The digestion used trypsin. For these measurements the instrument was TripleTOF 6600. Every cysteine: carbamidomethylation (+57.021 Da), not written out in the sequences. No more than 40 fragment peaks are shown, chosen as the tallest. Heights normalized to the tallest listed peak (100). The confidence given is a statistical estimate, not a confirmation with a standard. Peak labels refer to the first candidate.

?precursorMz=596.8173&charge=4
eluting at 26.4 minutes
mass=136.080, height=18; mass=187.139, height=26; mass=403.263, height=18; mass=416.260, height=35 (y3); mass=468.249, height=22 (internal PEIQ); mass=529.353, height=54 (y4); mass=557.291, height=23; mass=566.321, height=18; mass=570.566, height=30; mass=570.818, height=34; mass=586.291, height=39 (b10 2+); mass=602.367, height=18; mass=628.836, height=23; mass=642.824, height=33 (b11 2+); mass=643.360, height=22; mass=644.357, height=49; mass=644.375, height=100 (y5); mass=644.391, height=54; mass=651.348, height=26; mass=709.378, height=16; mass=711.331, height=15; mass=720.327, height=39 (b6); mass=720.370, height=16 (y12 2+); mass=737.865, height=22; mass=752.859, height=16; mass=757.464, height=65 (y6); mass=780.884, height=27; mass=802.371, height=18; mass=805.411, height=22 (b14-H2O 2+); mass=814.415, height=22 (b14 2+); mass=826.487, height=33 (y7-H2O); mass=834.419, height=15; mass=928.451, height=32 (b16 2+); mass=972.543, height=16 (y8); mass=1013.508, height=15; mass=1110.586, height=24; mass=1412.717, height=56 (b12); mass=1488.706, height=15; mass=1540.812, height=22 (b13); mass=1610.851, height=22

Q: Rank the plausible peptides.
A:
- DAVRDYPKPEIQQSIDLIQR, almost certain

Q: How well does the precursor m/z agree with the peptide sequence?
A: From the calculated m/z, 596.8197, an error of -4.0 ppm follows.